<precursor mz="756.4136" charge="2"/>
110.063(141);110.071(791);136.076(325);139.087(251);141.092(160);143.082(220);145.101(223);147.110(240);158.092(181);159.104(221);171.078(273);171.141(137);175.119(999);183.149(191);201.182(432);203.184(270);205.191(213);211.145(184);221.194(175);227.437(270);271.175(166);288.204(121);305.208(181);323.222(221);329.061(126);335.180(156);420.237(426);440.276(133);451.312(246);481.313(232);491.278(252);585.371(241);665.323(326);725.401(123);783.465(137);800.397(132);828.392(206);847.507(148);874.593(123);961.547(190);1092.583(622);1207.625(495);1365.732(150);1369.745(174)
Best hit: [iTRAQ8plex]-DMNYVSPIIR (very strong)
Mods: an iTRAQ 8-plex tag on the N-terminus
Formula: C60[13C]7H110N17[15N]O19S
Backbone bonds with an ion: 7 of 9
Explained peaks: 175.119 y1, 288.204 y2, 585.371 y5, 847.507 y7, 961.547 y8, 1092.583 y9, 420.237 b1, 665.323 b3, 828.392 b4, 158.092 y1-NH3, 271.175 y2-NH3, 481.313 y4-NH3, 800.397 a4, 136.076 immonium Y

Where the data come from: The sample analysed here came from Capra hircus. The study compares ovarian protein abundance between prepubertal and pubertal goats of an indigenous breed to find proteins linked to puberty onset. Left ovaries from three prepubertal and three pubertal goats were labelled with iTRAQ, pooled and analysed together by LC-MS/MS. Conditions of this sample: strain: Anhui white goat; material: ovary; itraq mix: prepubertal and pubertal ovaries. Enzyme used for proteolysis: trypsin. Measurements were performed with Q Exactive HF as the instrument.